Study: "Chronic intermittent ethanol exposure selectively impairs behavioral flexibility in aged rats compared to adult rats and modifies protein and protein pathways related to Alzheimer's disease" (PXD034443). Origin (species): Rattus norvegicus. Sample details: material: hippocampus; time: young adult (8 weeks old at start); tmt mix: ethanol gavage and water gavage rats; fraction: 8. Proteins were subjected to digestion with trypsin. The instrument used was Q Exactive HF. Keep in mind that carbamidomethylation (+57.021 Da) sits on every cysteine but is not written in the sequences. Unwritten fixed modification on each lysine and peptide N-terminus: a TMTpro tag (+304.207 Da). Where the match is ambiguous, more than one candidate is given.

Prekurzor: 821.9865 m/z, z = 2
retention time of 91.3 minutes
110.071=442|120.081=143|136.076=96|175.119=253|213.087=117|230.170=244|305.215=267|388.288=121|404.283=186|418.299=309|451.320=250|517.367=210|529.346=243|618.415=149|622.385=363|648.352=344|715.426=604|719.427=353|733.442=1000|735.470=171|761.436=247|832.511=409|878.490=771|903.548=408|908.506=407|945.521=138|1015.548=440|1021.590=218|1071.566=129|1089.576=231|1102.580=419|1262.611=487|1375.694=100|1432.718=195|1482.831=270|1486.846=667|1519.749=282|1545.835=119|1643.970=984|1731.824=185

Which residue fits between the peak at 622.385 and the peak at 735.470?
For a gap of 113.085, the match is leucine or isoleucine (L/I), with residue mass 113.084.

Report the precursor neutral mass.
Subtract 1.00728 from the m/z and multiply the result by 2: 1641.958 Da.

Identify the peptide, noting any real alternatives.
#1 VEDLFIGNK - secure

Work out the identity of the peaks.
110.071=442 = ?|120.081=143 = immonium F|136.076=96 = ?|175.119=253 = ?|213.087=117 = ?|230.170=244 = ?|305.215=267 = tag ion|388.288=121 = ?|404.283=186 = b1|418.299=309 = ?|451.320=250 = y1|517.367=210 = ?|529.346=243 = ?|618.415=149 = ?|622.385=363 = y3|648.352=344 = b3|715.426=604 = ?|719.427=353 = ?|733.442=1000 = a4|735.470=171 = y4|761.436=247 = b4|832.511=409 = ?|878.490=771 = ?|903.548=408 = ?|908.506=407 = b5|945.521=138 = ?|1015.548=440 = ?|1021.590=218 = b6|1071.566=129 = ?|1089.576=231 = ?|1102.580=419 = ?|1262.611=487 = ?|1375.694=100 = ?|1432.718=195 = ?|1482.831=270 = ?|1486.846=667 = ?|1519.749=282 = ?|1545.835=119 = ?|1643.970=984 = ?|1731.824=185 = ?

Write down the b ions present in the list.
b1, b3, b4, b5 and b6.

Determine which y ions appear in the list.
y1, y3 and y4.

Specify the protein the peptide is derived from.
Nucleoside diphosphate kinase homolog 7 (Nme7, Q9QXL7), residues 76 to 84.